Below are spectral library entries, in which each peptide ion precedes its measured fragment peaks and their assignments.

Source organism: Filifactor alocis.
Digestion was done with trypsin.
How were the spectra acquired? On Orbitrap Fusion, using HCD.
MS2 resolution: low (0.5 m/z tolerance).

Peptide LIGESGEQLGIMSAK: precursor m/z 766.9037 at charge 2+
<pre>
147.01 ... 52 <y1>
187.02 ... 139
199.13 ... 999 <a2>
200.32 ... 150
218.11 ... 113 <y2>
227.19 ... 353 <b2>
228.14 ... 48
251.07 ... 103
274.01 ... 77
284.15 ... 102 <b3>
285.09 ... 50
300.11 ... 63
305.22 ... 235 <y3>
353.22 ... 49
372.46 ... 50
385.22 ... 82 <a4>
413.20 ... 111 <b4>
435.23 ... 48
436.17 ... 332 <y4>
441.20 ... 48
442.20 ... 67
477.12 ... 66
509.02 ... 52
522.96 ... 48
543.57 ... 55
549.23 ... 64 <y5>
562.35 ... 78
573.70 ... 48
602.23 ... 44
606.28 ... 490 <y6>
607.34 ... 62 <y6 iso1>
644.66 ... 66
653.72 ... 79 <y13^2>
697.31 ... 58
701.25 ... 118 <y7-H2O or y14-H2O^2>
710.45 ... 111 <y14^2>
719.31 ... 222 <y7>
720.04 ... 67
730.44 ... 49
758.60 ... 60
798.64 ... 56
814.48 ... 96 <b8>
829.39 ... 48 <y8-H2O>
830.40 ... 86 <y8-NH3>
837.00 ... 46
845.53 ... 51
847.40 ... 141 <y8>
884.54 ... 60
975.31 ... 56
976.52 ... 127 <y9>
977.53 ... 95 <y9 iso1>
1033.42 ... 354 <y10>
1034.27 ... 115 <y10 iso1>
1087.35 ... 59
1095.85 ... 56
1097.68 ... 50 <b11>
1120.43 ... 603 <y11>
1121.43 ... 134 <y11 iso1>
1249.47 ... 98 <y12>
1250.43 ... 58 <y12 iso1>
1288.36 ... 87
1289.40 ... 113
1306.50 ... 835 <y13>
1307.52 ... 512 <y13 iso1>
</pre>
Confidence: confident

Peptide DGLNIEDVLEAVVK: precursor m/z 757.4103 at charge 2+
<pre>
146.05 ... 201
169.12 ... 240
200.03 ... 298
241.12 ... 180
246.18 ... 491 <y2>
258.26 ... 368 <a3>
285.12 ... 402
286.05 ... 211
288.34 ... 215
314.03 ... 413
319.04 ... 290
337.74 ... 375
339.35 ... 488
345.06 ... 199 <y3>
354.98 ... 409
383.10 ... 861 <b4-NH3>
385.20 ... 207
413.54 ... 279
416.34 ... 189 <y4>
441.17 ... 214
457.17 ... 215
470.97 ... 189
500.90 ... 310
502.24 ... 199
506.50 ... 445
511.93 ... 265
519.18 ... 273
542.05 ... 428
545.36 ... 290 <y5>
547.04 ... 265
556.04 ... 225
568.18 ... 192
625.48 ... 258
626.47 ... 239
627.29 ... 224
658.27 ... 671 <y6>
700.25 ... 259
712.36 ... 364
714.99 ... 190
717.75 ... 305
788.48 ... 230
870.18 ... 230
872.37 ... 363 <y8>
873.29 ... 351
904.97 ... 281
909.66 ... 233
915.69 ... 213
936.25 ... 360
957.94 ... 228
969.40 ... 285 <b9>
972.65 ... 199
1001.51 ... 999 <y9>
1002.53 ... 924
1024.60 ... 181
1057.35 ... 289
1064.60 ... 182
1079.60 ... 211
1114.44 ... 718 <y10>
1115.52 ... 605 <y10 iso1>
1121.26 ... 214
1228.56 ... 213 <y11>
1342.55 ... 203
1343.63 ... 178
1399.71 ... 285
</pre>
Confidence: confident